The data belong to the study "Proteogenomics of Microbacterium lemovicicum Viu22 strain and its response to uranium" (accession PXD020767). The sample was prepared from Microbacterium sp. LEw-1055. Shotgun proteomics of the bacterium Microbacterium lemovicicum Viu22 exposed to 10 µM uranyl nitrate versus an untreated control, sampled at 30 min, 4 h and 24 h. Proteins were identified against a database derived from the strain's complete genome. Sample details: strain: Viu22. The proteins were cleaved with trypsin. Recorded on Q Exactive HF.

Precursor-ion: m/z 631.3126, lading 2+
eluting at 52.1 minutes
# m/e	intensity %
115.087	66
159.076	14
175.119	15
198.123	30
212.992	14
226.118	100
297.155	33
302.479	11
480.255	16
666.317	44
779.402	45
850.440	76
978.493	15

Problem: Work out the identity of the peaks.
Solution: 226.118 int PQ | 850.440 y8 | 779.402 y7 | 666.317 y6 | 297.155 int PQA | 198.123 int PQ-CO | 480.255 y4 | 978.493 y9 | 175.119 y1 | 159.076 a2

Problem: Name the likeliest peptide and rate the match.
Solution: GEPQALGEFASR (confidence 99%)

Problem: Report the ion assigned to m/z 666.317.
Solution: The ion y6 gives the peak at m/z 666.317; it corresponds to the last 6 residues (GEFASR), charge 1+.

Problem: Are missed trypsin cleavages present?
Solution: None present.